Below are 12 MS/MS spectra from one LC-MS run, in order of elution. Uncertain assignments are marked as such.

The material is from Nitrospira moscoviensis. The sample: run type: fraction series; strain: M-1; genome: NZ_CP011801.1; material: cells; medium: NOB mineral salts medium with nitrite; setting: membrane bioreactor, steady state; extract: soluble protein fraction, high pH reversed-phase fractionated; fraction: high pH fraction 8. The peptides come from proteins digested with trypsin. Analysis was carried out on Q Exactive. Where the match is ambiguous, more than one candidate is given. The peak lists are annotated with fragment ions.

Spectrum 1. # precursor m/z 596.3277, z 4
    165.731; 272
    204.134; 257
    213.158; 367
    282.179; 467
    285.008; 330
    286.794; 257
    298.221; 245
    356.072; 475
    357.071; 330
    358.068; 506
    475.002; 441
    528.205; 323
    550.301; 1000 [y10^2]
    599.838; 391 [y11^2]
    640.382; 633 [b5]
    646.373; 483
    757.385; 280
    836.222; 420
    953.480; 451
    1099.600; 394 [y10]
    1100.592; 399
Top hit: IRQLETEEALVPAEEIKDAVK with an M+1 precursor (prob. 60%)
Precursor neutral mass: 2381.282 Da (M+1 peak)

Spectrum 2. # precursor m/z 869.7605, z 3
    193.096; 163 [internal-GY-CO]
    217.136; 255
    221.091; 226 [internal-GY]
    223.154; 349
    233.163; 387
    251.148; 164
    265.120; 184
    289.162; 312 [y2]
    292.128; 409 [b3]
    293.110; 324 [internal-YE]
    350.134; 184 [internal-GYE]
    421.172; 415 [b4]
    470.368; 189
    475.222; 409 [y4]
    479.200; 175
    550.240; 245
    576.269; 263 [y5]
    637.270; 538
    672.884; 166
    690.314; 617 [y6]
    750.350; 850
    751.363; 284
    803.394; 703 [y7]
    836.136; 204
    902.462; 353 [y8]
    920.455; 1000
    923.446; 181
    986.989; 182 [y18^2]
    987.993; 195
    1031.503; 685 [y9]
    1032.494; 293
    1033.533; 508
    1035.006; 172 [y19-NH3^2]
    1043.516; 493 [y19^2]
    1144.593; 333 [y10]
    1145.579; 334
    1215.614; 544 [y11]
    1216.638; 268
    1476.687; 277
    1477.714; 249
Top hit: AGYEVLEAENGEKAIEVINTGENR with an M+2 precursor (prob. 99%)
Elemental formula: C110H177N31O42
Source protein: Putative Response regulator, CheY-like (NITMOv2_4091, A0A0K2GHP0)
Species: Nitrospira moscoviensis
Precursor neutral mass: 2606.260 Da (M+2 peak)

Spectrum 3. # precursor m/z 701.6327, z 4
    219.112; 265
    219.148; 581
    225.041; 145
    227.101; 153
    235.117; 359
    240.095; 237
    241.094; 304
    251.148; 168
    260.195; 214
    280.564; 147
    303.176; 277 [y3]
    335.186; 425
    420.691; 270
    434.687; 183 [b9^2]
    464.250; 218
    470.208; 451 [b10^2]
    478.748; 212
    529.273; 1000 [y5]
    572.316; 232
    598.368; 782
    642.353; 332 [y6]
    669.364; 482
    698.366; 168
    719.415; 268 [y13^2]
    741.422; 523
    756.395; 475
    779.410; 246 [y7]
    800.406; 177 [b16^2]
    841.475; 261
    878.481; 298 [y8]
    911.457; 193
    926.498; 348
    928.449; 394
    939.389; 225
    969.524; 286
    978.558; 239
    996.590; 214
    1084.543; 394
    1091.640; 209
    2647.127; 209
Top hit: ATSGHGYGHAILSLPHLLVVHLPEAGR with an M+1 precursor (prob. 90%)
Elemental formula: C127H200N38O34
Source protein: Uncharacterized protein (NITMOv2_4502, A0A0K2GIW1)
Species: Nitrospira moscoviensis
Precursor neutral mass: 2802.502 Da (M+1 peak)

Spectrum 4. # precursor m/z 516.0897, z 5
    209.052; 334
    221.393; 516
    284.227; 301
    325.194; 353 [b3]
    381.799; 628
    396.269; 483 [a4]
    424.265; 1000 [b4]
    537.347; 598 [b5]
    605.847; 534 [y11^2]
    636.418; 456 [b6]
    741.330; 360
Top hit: RPAVIVVQEWWGLTDHIKDIAK with an M+2 precursor (prob. 60%)
Precursor neutral mass: 2575.412 Da (M+2 peak)

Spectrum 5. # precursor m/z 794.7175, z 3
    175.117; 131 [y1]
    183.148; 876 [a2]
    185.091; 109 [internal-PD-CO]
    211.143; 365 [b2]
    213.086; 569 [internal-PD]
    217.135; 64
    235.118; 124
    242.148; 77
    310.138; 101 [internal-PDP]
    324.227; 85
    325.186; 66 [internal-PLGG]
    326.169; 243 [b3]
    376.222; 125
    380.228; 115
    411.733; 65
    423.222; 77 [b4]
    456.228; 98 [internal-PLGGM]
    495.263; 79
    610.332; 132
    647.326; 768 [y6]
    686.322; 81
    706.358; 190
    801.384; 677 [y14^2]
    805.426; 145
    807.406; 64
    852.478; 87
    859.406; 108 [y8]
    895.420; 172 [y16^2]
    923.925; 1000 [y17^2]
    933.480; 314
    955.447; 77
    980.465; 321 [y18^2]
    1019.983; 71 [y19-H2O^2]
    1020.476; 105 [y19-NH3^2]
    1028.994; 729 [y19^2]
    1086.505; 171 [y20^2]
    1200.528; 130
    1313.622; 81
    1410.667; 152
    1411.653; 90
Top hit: LPDPLGGMPAMWTRPN(+0.98)GMQVGR (prob. 90%)
Elemental formula: C103H164N30O29S3
Mass error: -5.7 ppm
Source protein: Gamma-glutamyl phosphate reductase (proA, A0A0K2GFW8)
Species: Nitrospira moscoviensis
Precursor neutral mass: 2381.131 Da

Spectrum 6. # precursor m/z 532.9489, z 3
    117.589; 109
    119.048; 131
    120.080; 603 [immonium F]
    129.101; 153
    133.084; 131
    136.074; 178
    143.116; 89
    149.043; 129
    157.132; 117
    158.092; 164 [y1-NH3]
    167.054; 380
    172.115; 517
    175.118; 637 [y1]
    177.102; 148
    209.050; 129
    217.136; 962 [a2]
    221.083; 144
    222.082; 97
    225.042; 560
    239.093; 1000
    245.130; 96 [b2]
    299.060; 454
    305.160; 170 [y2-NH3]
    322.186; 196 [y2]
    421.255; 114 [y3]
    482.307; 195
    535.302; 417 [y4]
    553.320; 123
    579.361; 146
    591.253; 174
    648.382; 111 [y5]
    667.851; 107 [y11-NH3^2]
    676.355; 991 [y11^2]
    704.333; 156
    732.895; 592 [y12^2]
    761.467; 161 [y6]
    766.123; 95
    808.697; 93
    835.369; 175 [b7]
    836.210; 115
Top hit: MLGFRDDLLNVFR with an M+1 precursor (prob. 99%)
Elemental formula: C72H114N20O19S
Source protein: Putative Phosphatidylinositol alpha-mannosyltransferase (NITMOv2_3525, A0A0K2GH39)
Species: Nitrospira moscoviensis
Precursor neutral mass: 1595.825 Da (M+1 peak)

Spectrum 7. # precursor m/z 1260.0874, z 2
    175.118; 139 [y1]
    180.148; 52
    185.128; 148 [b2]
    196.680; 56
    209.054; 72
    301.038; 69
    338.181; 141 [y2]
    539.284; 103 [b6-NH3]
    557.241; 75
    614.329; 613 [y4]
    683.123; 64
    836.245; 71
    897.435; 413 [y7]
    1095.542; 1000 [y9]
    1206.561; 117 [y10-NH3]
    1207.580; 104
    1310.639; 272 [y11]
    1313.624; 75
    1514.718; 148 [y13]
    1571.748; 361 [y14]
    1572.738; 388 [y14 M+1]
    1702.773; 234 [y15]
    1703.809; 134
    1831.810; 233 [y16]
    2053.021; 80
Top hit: LALSNGMEMGGFSQPTPADYLYR with an M+1 precursor (prob. 95%)
Elemental formula: C111H168N28O35S2
Source protein: Uncharacterized protein (NITMOv2_4591, A0A0K2GJ39)
Species: Nitrospira moscoviensis
Precursor neutral mass: 2518.160 Da (M+1 peak)

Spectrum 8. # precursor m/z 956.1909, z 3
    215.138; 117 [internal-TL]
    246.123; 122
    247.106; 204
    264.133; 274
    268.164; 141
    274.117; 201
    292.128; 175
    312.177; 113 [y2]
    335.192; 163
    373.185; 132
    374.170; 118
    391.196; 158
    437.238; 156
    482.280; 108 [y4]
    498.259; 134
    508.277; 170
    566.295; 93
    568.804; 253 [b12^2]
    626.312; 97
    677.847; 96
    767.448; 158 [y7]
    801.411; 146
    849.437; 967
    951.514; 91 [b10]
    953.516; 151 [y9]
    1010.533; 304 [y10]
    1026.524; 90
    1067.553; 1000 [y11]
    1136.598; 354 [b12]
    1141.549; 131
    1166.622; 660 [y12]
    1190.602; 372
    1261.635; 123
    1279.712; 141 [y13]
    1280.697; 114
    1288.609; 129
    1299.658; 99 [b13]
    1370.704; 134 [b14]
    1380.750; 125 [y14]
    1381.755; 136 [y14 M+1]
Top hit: GTLSIAHSIANAYALTIVGGGETALAVHR with an M+3 precursor (prob. 90%)
Elemental formula: C126H207N37O39
Source protein: Phosphoglycerate kinase (pgk, A0A0K2G913)
Species: Nitrospira moscoviensis
Precursor neutral mass: 2865.551 Da (M+3 peak)

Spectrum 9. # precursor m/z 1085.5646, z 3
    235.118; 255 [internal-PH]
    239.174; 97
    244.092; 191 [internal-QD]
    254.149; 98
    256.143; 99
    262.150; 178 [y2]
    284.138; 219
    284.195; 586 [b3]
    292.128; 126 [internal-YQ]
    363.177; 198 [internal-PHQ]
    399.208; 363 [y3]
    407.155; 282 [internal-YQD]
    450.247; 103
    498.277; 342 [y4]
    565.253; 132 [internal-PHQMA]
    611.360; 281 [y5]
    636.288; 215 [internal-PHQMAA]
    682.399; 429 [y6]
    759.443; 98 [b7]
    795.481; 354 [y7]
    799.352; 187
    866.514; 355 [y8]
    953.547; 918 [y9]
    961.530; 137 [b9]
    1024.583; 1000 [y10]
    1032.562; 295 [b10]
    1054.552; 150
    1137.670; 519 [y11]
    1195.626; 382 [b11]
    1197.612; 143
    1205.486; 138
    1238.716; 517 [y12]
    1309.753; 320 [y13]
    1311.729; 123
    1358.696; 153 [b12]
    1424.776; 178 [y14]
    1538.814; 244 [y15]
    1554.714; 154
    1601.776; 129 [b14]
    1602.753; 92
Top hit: GLLLPHQMAAYYQDLNDATLASALALVHSR with an M+2 precursor (prob. 98%)
Elemental formula: C145H230N40O43S
Source protein: Glutamate synthase [NADPH] large chain (gltB, A0A0K2GHL8)
Species: Nitrospira moscoviensis
Precursor neutral mass: 3253.672 Da (M+2 peak)

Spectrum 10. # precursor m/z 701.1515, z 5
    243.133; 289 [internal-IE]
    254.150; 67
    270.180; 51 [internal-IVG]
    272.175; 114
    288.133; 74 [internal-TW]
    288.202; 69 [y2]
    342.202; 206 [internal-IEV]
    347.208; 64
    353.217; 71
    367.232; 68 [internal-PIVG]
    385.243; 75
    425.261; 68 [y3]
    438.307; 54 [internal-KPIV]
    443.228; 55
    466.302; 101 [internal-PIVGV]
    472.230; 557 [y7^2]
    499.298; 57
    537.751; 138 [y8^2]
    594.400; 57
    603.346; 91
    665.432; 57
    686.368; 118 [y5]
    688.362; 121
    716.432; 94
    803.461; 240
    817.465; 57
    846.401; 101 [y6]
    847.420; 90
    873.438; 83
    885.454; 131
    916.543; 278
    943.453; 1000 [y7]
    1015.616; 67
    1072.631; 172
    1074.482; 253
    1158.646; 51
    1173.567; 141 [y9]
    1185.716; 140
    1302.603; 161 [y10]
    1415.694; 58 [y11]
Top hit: AVGFTDEDLAKPIVGVAN(+0.98)TWIEVMPC(+57.02)NFHLR with an M+1 precursor (prob. 50%) / AVGFTDEDLAKPIVGVANTWIEVMPC(+57.02)NFHLR with an M+2 precursor (prob. 40%)
The extra dalton could be deamidation or an isotope peak.
Source protein: Dihydroxy-acid dehydratase (ilvD, A0A0K2GGT9)
Species: Nitrospira moscoviensis
Precursor neutral mass: 3500.721 Da (M+1 peak)

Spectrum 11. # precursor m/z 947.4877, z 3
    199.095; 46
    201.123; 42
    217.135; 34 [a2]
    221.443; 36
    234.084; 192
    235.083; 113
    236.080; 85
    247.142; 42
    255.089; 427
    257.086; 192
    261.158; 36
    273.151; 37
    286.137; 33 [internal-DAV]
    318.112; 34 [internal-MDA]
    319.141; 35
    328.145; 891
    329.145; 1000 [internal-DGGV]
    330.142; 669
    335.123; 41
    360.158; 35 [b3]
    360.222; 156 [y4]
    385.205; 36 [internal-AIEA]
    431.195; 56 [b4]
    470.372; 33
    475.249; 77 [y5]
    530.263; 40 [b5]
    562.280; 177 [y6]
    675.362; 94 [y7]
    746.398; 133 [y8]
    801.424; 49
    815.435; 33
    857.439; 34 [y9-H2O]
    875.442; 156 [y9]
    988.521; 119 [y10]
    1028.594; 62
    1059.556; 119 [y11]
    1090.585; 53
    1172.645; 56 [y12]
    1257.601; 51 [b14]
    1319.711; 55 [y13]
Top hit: LMDAVTGLSGSGPAYVFLAIEALSDGGVK with an M+2 precursor (prob. 99%)
Elemental formula: C127H204N30O41S
Source protein: Pyrroline-5-carboxylate reductase (proC, A0A0K2G8X8)
Species: Nitrospira moscoviensis
Precursor neutral mass: 2839.441 Da (M+2 peak)

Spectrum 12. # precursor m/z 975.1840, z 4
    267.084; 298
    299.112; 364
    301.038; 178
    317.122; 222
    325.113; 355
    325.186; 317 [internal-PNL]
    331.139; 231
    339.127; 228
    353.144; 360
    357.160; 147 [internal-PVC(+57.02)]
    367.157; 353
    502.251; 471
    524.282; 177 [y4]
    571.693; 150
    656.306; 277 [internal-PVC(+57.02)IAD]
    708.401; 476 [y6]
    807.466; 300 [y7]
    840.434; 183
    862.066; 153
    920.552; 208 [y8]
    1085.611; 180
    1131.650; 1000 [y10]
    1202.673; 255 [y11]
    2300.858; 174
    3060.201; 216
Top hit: SVSEMFMDC(+57.02)VMC(+57.02)GMC(+57.02)TPVC(+57.02)IADIAPNLVALYVSR with an M+1 precursor (prob. 60%)
Precursor neutral mass: 3896.707 Da (M+1 peak)